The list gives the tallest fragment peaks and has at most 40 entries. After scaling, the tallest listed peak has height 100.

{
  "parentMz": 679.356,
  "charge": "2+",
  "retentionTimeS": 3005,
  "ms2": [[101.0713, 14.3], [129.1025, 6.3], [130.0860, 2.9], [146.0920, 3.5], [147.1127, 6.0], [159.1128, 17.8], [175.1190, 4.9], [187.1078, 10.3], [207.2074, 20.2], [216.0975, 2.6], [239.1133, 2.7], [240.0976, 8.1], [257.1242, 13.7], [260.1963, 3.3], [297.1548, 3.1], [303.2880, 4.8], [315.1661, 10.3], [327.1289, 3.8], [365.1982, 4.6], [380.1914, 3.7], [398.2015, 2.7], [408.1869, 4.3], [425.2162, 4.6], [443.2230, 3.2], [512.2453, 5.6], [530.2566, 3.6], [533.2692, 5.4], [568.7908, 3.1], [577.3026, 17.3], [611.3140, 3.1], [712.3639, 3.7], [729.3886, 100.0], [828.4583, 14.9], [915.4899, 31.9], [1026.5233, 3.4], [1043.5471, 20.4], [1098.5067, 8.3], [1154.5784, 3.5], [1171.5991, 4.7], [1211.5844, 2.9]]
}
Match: SVQQSVPVTQER (99%)
Calculated mass: 1356.6997 Da | Matched intensity: 78% | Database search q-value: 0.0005 | Taxon: Mus musculus | Measured neutral mass: 1356.697 Da | Residues the ladder does not order: S1-V2, P7-V8, T9-E11
Peak labels:
* 729.3886 = y6
* 915.4899 = y8
* 1043.5471 = y9
* 159.1128 = a2
* 577.3026 = y10-H2O^2
* 828.4583 = y7
* 101.0713 = immonium Q
* 257.1242 = int QQ
* 315.1661 = b3
* 187.1078 = b2
* 512.2453 = b5-H2O
* 533.2692 = y4
* 175.1190 = y1
* 1171.5991 = y10
* 425.2162 = b4-H2O
* 365.1982 = y6^2
* 712.3639 = y6-NH3
* 530.2566 = b5
* 1154.5784 = y10-NH3
* 1026.5233 = y9-NH3
* 443.2230 = b4
* 611.3140 = b6-H2O
* 297.1548 = b3-H2O
* 216.0975 = int QS

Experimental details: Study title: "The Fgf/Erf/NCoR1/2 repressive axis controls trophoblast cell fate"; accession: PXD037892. In terms of species, the sample is from Mus musculus. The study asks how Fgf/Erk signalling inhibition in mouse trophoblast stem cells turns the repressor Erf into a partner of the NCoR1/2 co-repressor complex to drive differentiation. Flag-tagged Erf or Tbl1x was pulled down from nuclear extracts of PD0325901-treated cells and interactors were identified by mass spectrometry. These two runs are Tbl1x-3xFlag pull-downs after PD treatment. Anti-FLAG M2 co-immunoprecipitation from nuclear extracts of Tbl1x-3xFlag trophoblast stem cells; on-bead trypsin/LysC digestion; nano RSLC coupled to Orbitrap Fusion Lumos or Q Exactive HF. The sample: strain: TSGFP trophoblast stem cell line; material: trophoblast stem cells; genotype: Tbl1x-3xFlag overexpression; treatment: PD0325901; dose: 3 µM; extract: anti-FLAG co-immunoprecipitation of nuclear extract, on-bead digest; method: Q Exactive HF. Digestion: trypsin. Fragmentation used: HCD.